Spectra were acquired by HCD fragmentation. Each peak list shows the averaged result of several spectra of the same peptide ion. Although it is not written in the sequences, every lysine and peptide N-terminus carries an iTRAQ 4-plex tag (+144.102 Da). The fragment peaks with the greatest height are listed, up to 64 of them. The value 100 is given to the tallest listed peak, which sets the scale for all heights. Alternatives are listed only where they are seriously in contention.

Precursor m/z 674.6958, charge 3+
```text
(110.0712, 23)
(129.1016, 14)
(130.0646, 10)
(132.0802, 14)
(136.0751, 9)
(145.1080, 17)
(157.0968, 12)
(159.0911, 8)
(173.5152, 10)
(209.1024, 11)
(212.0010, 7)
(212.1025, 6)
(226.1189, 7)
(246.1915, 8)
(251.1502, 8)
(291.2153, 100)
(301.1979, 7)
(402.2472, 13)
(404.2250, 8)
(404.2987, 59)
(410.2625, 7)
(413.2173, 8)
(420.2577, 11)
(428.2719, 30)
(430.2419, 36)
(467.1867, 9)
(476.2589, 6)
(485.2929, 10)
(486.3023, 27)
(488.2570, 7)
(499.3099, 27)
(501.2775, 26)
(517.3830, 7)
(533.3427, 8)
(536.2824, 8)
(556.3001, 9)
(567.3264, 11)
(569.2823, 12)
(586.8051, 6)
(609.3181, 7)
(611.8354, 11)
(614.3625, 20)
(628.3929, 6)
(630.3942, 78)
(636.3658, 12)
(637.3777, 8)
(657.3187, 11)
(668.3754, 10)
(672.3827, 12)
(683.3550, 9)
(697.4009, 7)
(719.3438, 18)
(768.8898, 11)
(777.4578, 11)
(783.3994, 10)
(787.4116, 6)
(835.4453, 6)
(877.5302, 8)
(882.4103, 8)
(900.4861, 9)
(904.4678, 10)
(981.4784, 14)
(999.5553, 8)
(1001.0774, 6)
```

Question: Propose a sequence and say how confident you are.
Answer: VIEWYSWHFPELK
Assignment confidence: high, 99%

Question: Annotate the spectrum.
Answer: 291.2153 -> y1, 630.3942 -> y4, 404.2987 -> y2, 486.3023 -> b3, 110.0712 -> H immonium, 145.1080 -> tag ion, 672.3827 -> b4, 768.8898 -> y10++, 777.4578 -> y5, 904.4678 -> b6-H2O, 136.0751 -> Y immonium, 533.3427 -> y3, 159.0911 -> W immonium, 835.4453 -> b5

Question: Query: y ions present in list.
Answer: y1, y2, y3, y4, y5 and y10.

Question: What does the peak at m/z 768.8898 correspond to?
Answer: Peak at m/z 768.8898, assigned y10++: the last 10 residues (WYSWHFPELK), charge 2+.

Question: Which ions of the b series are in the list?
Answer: b3, b4 and b5.